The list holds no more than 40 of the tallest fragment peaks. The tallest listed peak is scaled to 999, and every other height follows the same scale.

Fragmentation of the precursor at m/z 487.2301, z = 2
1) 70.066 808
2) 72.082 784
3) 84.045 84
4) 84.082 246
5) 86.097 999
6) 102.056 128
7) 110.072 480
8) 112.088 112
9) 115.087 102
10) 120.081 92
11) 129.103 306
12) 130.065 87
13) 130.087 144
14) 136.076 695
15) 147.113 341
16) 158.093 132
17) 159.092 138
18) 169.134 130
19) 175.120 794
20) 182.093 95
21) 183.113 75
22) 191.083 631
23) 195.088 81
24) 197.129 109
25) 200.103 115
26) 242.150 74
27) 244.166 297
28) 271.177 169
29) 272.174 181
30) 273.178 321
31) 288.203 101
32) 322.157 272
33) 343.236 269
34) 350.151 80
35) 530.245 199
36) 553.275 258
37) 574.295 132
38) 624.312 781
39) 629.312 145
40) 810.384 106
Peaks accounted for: imm(R-NH3) 112.088, imm(Y) 136.076, y1-NH3 158.093, imm(W) 159.092, y1 175.120, a2 322.157, b2 350.151, y5 553.275, y6 624.312
ID: YWAGYGTR
Confidence in the match: 98%
Not ruled out: none found
Chemical formula: C46H60N12O12
Monoisotopic mass: 972.4454 Da
Explained intensity: 29%
Cleavages seen: 3 of 7
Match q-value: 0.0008
Species: Streptomyces rimosus

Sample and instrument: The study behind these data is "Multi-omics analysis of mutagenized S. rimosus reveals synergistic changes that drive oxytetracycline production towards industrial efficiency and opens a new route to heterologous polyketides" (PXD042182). The sample under study is from Streptomyces rimosus subsp. rimosus. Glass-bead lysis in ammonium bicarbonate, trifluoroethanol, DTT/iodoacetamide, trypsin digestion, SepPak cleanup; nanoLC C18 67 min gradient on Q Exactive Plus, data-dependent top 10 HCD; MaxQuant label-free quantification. The digest was prepared with trypsin. Fragment peaks have been charge-reduced to 1+ wherever their charge could be determined.